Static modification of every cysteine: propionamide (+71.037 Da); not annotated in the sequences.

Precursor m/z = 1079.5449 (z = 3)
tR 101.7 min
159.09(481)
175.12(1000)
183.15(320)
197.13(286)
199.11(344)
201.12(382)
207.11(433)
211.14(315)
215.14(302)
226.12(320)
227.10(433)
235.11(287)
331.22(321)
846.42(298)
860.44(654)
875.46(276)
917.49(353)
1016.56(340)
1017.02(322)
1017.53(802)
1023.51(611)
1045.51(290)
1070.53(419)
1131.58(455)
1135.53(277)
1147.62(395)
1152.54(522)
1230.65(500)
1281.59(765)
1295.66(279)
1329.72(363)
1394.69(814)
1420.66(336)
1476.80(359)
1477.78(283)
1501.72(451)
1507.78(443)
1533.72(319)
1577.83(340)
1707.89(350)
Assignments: 175.12 y1, 860.44 y8, 1023.51 y9, 1152.54 y10, 1281.59 y11, 1394.69 y12, 1507.78 y13, 1707.89 y15, 1135.53 y10-NH3
Candidate: APSGLQGPPQAHQFISLLLEEYGALCQAAR (confidence 90%)
Chemical formula: C144H226N40O43S | Calculated monoisotopic mass: 3235.6448 Da | Error: -9.9 ppm | Bonds covered: 8 of 29 | Protein match: Protein FAM193A (FAM193A, P78312) | Location: 17-46 | Observed mass: 3235.613 Da | Order not fixed by the main ion series: A1-I15, S16-L17, G23-A29

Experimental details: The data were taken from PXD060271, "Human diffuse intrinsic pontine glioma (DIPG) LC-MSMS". This sample is of Homo sapiens origin. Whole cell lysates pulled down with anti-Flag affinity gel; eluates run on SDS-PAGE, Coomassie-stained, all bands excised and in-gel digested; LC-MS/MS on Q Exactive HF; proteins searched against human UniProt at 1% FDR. Peptides were generated by digestion with trypsin. Precursors were fragmented using HCD; instrument: Q Exactive HF.